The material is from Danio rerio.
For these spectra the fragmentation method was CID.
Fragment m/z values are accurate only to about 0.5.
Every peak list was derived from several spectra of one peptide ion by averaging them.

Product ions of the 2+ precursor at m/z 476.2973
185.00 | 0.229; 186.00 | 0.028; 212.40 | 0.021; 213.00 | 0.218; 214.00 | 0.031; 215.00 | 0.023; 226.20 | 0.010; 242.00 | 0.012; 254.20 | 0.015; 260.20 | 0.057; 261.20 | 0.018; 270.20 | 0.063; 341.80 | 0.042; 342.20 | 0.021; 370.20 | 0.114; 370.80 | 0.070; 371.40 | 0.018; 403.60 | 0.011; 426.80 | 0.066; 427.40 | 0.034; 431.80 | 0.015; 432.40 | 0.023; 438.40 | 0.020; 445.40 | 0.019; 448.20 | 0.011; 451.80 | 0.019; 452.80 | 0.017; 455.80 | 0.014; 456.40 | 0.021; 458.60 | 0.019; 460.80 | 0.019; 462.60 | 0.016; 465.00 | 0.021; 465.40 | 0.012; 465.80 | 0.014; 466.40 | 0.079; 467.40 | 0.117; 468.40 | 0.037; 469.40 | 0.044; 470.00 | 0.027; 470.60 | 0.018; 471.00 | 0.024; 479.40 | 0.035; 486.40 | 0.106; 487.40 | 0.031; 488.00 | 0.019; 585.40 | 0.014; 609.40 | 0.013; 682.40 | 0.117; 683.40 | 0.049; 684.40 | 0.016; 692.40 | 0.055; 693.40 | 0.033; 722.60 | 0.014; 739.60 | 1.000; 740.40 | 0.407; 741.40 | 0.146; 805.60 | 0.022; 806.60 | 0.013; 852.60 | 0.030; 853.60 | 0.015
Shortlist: {"VLGPVPELK": "confident"}
Modified residues: none; Molecular formula: C45H78N10O12; Calculated mass: 950.5801 Da; Bonds covered: 6 of 8; Residues the ladder does not order: P4-V5, P6-E7
Identified fragments:
y2	260.20
y4	486.40
y6	682.40
y6(2+)	341.80
y7	739.60
y7(2+)	370.20
y8	852.60
y8(2+)	426.80
b2	213.00
b3	270.20
b5	466.40
b7	692.40
b8	805.60
y4-NH3	469.40
a2	185.00
parent-H2O(2+)	467.40
y4 isotope	487.40
y6 isotope	683.40
y7 isotope	740.40
b8 isotope	806.60
y8 isotope	853.60